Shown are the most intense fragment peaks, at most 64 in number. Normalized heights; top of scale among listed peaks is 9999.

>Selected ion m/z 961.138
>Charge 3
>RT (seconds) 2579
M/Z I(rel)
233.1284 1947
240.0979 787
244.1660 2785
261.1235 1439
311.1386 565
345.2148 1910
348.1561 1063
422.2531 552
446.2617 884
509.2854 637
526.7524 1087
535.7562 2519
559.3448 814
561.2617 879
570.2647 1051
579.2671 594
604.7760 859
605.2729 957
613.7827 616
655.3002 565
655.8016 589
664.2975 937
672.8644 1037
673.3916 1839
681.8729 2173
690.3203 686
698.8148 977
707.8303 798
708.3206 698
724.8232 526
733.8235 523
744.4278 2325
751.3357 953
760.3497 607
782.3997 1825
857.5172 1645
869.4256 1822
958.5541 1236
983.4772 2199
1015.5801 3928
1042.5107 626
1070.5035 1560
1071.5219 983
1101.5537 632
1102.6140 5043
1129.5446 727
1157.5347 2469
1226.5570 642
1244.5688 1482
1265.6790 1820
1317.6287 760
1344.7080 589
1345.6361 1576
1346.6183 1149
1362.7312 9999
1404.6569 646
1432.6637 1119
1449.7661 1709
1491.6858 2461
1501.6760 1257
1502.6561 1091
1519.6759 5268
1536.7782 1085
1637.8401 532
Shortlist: {"RPPASSWSNSSSTSSPYSGTLANLTTPK": "99%"}
Modifications: none
Formula: C123H193N35O45
Theoretical neutral mass: 2880.3890 Da
Share of listed intensity explained: 89%
Fragment annotation: y2 +PK at 244.17 | y3 +T at 345.21 | y4 +T at 446.26 | y5 +L at 559.34 | y6 +N at 673.39 | y7 +A at 744.43 | y8 +L at 857.52 | y9 +T at 958.55 | y10 +G at 1015.58 | y11 +S at 1102.61 | y12 +Y at 1265.68 | y13 +P at 1362.73 | y13(2+) at 681.87 | y14 +S at 1449.77 | y15 +S at 1536.78 | y16 +T at 1637.84 | b4 at 422.25 | b5 +S at 509.29 | b7 +SW at 782.40 | b8 +S at 869.43 | b9 +N at 983.48 | b10 +S at 1070.50 | b10(2+) at 535.76 | b11 +S at 1157.53 | b11(2+) at 579.27 | b12 +S at 1244.57 | b13 +T at 1345.64 | b14 +S at 1432.66 | b15 +S at 1519.68 | b15(2+) at 760.35 | y13-18 at 1344.71 | y13-18(2+) at 672.86 | b10-18(2+) at 526.75 | b11-18(2+) at 570.26 | b12-18 at 1226.56 | b12-18(2+) at 613.78 | b13-18(2+) at 664.30 | b14-18(2+) at 707.83 | b14-17(2+) at 708.32 | b15-18 at 1501.68 | b15-17 at 1502.66 | b15-18(2+) at 751.34 | a10 at 1042.51 | a11 at 1129.54 | a13 at 1317.63 | a14 at 1404.66 | a15 at 1491.69 | internal PY-28 at 233.13 | internal PY at 261.12 | internal SPY at 348.16

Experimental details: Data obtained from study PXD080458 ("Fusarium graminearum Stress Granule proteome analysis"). The sample was sourced from Fusarium graminearum. Cleavage enzyme: trypsin. Measured on Q Exactive.